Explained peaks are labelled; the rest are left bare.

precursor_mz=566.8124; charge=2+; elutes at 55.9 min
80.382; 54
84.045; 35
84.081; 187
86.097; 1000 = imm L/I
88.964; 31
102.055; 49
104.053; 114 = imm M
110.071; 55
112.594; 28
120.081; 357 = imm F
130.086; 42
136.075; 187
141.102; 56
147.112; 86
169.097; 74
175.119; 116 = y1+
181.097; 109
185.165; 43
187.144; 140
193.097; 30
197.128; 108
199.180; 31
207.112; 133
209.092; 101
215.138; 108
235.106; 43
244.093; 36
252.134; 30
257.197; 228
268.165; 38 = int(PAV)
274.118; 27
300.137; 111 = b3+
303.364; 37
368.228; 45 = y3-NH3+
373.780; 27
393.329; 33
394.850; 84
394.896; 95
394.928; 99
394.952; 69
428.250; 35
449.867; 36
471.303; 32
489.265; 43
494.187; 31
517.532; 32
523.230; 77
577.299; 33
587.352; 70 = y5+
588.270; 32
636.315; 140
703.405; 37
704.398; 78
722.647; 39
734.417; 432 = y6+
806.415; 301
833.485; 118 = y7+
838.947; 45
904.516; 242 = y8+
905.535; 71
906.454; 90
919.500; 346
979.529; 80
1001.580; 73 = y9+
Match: MPAVFTTPLR - 0.99
Elemental formula: C52H85N13O13S; Calculated mass: 1131.6111 Da; Precursor error: -0.7 ppm; Explained intensity: 40%; Observed mass: 1131.610 Da; Stretches of unproven order: T6-L9

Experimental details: Taxon: Schistosoma mansoni. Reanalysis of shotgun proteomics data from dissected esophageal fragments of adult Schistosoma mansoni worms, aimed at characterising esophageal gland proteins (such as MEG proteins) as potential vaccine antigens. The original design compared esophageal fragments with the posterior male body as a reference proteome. Recorded for this sample: material: esophageal fragment of adult worm; time: adult, 45 days after mouse infection. The digesting enzyme was trypsin. These spectra were measured on Q Exactive HF.